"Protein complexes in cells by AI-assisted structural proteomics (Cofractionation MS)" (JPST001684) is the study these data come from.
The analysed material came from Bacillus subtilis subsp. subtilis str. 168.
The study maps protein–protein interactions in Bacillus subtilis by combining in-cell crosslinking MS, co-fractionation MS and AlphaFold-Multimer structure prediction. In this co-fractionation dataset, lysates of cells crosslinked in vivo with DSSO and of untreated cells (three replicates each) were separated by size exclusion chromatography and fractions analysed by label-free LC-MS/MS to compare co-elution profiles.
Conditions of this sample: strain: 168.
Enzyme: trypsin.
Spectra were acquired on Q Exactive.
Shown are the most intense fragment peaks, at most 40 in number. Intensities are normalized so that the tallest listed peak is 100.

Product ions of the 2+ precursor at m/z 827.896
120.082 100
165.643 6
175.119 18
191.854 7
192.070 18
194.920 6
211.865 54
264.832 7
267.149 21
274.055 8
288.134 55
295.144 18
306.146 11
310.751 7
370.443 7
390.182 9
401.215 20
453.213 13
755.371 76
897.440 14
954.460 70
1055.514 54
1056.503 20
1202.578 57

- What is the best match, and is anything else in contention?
  GTFFFTGAAPEQPER - 99%

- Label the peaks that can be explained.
  y1 175.119; y3 401.215; y6 755.371; y8 897.440; y9 954.460; y10 1055.514; y11 1202.578; b3 306.146; b4 453.213; b3-H2O 288.134; int(FF-CO) 267.149; int(FF) 295.144; imm(F) 120.082

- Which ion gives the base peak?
  You are looking at imm(F) at m/z 120.082, which corresponds to the immonium ion of phenylalanine.